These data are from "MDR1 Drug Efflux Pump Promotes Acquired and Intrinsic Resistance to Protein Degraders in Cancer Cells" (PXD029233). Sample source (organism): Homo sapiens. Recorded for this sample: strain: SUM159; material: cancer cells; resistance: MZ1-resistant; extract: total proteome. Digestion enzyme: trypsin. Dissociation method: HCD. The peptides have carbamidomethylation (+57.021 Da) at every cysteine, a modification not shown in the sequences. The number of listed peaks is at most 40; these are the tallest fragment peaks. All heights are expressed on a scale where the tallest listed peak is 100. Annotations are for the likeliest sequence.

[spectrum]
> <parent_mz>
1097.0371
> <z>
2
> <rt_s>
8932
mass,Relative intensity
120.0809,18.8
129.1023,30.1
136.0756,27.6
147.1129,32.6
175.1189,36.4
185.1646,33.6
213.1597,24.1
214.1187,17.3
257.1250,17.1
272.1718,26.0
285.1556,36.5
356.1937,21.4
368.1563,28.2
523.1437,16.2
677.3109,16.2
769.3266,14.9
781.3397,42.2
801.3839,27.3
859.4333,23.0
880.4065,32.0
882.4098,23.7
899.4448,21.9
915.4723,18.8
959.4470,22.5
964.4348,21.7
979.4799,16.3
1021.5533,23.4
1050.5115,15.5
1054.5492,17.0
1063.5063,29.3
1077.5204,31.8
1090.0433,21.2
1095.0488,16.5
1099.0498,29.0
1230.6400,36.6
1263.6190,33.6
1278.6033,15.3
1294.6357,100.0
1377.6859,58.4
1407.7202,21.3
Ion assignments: 120.0809: immonium F | 129.1023: y1-H2O | 147.1129: y1 | 214.1187: b2 | 257.1250: internal NAA | 285.1556: b3 | 356.1937: b4 | 769.3266: b8-NH3 | 781.3397: y7 | 880.4065: y8 | 882.4098: b9-NH3 | 899.4448: b9 | 915.4723: y9-CH4SO | 979.4799: y9 | 1050.5115: y10 | 1230.6400: y12-CH4SO | 1294.6357: y12 | 1407.7202: y13
Potential peptides:
* VNAAMNGQLPFAVVGSM(ox)DEVK (confidence 99%)
Modifications: oxidation on M17
Calculated monoisotopic mass: 2192.0606 Da
Precursor mass error: -0.4 ppm
Taxon: Homo sapiens